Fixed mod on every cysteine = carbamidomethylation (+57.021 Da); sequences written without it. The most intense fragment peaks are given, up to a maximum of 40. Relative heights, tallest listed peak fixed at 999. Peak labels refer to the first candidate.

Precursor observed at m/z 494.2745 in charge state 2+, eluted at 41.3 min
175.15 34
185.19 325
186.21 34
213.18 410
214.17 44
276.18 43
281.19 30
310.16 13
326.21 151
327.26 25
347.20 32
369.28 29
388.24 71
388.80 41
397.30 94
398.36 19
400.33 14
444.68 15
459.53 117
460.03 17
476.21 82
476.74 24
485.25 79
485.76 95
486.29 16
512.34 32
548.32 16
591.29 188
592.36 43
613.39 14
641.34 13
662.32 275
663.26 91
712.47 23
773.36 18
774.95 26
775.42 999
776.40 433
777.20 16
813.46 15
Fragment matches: y1 +R 175.15; y2 +T 276.18; y3 +A 347.20; y4 +E 476.21; y5 +D 591.29; y6 +A 662.32; y7 +L 775.42; y7++ 388.24; b2 +VI 213.18; b3 +L 326.21; b4 +A 397.30; b5 +D 512.34; b6 +E 641.34; b7 +A 712.47; b8 +T 813.46; a2 185.19; a4 369.28; p-H2O++ 485.25; b4 isotope 398.36; y5 isotope 592.36; y6 isotope 663.26; y7 isotope 776.40
Proposed sequence: VILADEATR (prob. 0.99)
Modified residues: none | Chemical formula: C42H74N12O15 | Monoisotopic mass: 986.5397 Da | Mass error: -5.3 ppm | Bond coverage: 7 of 8 | Protein: Tyrosine--tRNA ligase (AB1Y20_001405, A0AB34K7N4) | Position in protein: 358-366 | Taxon: Prymnesium parvum | Observed mass: 986.534 Da

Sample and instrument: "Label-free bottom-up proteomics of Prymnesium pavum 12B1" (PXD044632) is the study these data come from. Species: Prymnesium parvum. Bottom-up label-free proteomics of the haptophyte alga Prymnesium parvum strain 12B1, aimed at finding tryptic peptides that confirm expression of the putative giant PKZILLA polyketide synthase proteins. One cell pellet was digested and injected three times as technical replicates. Protein cleavage by trypsin. Instrument = Orbitrap Fusion; fragmentation = CID. Fragment m/z values are accurate only to about 0.5.